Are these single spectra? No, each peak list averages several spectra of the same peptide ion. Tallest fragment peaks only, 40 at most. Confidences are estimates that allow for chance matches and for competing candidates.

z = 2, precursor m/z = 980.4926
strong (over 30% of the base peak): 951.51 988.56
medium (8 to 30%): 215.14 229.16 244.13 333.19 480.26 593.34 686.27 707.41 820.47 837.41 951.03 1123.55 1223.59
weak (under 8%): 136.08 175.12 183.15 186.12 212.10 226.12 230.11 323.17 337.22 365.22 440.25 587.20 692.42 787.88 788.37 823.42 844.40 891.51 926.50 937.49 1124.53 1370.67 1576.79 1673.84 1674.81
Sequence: GGLPGC(cam)VEVCPAGAVIFGTR [90%]
Mods: carbamidomethylation on C6 | Calculated mass: 1958.9706 Da | Bonds covered: 8 of 19 | Organism: Escherichia coli | Order taken from the database: G1-C10, G13-A14, G18-T19
Identified fragments:
175.12	y1
226.12	int PAG
333.19	y3
480.26	y4
593.34	y5
692.42	y6
820.47	y8
891.51	y9
988.56	y10

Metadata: The sample was taken from Escherichia coli. Fragmentation method: HCD.